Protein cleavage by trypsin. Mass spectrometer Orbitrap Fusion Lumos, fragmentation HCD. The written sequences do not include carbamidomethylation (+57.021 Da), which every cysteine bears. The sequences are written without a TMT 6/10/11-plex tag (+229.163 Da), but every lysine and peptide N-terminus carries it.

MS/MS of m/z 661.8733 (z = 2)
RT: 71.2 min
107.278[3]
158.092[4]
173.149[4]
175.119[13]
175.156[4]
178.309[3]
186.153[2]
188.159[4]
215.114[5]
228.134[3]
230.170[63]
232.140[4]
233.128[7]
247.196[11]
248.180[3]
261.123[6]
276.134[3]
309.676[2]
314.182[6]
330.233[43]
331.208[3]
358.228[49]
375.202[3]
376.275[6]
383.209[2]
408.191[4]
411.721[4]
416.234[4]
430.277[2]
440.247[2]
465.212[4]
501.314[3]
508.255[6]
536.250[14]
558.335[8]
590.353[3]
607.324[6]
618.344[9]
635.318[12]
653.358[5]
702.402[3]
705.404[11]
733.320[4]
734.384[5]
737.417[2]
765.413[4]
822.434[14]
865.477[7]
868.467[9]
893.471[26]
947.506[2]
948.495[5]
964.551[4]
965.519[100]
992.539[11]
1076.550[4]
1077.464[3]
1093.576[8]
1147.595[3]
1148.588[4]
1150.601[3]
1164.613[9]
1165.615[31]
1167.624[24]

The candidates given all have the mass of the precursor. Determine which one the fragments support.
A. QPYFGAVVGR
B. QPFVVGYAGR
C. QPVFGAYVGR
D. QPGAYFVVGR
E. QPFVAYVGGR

Answer: A

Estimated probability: 99%
Ions assigned: 158.09 -> y1-NH3, 175.12 -> y1, 215.11 -> y2-NH3, 228.13 -> int(GAV), 230.17 -> intact tag, 232.14 -> y2, 233.13 -> int(PY-CO), 261.12 -> int(PY), 276.13 -> int(FGA), 314.18 -> y3-NH3, 330.23 -> a1, 331.21 -> y3, 358.23 -> b1, 375.20 -> int(FGAV), 408.19 -> int(PYF), 430.28 -> y4, 465.21 -> int(PYFG), 501.31 -> y5, 536.25 -> int(PYFGA), 558.34 -> y6, 590.35 -> a3, 618.34 -> b3, 635.32 -> int(PYFGAV), 653.36 -> prec-NH3 2+, 705.40 -> y7, 737.42 -> a4, 765.41 -> b4, 822.43 -> b5, 865.48 -> a6, 868.47 -> y8, 893.47 -> b6, 948.50 -> y9-NH3, 964.55 -> a7, 965.52 -> y9, 992.54 -> b7